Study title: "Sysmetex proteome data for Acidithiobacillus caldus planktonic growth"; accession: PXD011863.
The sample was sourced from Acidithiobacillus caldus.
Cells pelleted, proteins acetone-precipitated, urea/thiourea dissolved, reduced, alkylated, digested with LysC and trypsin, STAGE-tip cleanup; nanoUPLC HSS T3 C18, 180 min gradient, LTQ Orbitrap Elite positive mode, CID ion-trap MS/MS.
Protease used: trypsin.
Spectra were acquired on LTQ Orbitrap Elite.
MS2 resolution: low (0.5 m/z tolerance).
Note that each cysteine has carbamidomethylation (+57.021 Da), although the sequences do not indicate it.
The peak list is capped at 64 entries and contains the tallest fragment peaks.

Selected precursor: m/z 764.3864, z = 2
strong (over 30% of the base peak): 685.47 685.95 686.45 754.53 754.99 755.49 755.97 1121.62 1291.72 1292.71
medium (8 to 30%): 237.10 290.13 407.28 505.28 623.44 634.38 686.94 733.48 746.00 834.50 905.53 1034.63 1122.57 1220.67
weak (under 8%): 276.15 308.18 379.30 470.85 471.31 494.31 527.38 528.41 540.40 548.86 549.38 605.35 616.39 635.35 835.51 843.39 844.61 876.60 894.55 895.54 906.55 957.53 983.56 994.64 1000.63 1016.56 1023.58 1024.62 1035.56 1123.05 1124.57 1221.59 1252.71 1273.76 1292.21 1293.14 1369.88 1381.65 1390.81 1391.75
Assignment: HVAVSEATVETQEK (99%)
Mods: none; Bonds covered: 13 of 13; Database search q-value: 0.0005; Source protein: Leucine--tRNA ligase (leuS, A0A1E7Z045); Position in protein: 293-306; Neutral mass: 1526.758 Da; Stretches of unproven order: none
Interpreted peaks: 237.10 b2+, 276.15 y2+, 290.13 b3-H2O+, 308.18 b3+, 407.28 b4+, 494.31 b5+, 505.28 y4+, 605.35 b6-H2O+, 616.39 y5-H2O+, 623.44 b6+, 634.38 y5+, 635.35 y5+ isotope, 733.48 y6+, 754.99 prec-H2O++, 834.50 y7+, 835.51 y7+ isotope, 876.60 b9-H2O+, 894.55 b9+, 895.54 b9+ isotope, 905.53 y8+, 906.55 y8+ isotope, 1016.56 y9-H2O+, 1023.58 b10+, 1024.62 b10+ isotope, 1034.63 y9+, 1035.56 y9+ isotope, 1121.62 y10+, 1122.57 y10+ isotope, 1124.57 b11+, 1220.67 y11+, 1221.59 y11+ isotope, 1252.71 b12+, 1273.76 y12-H2O+, 1291.72 y12+, 1381.65 b13+, 1390.81 y13+, 1391.75 y13+ isotope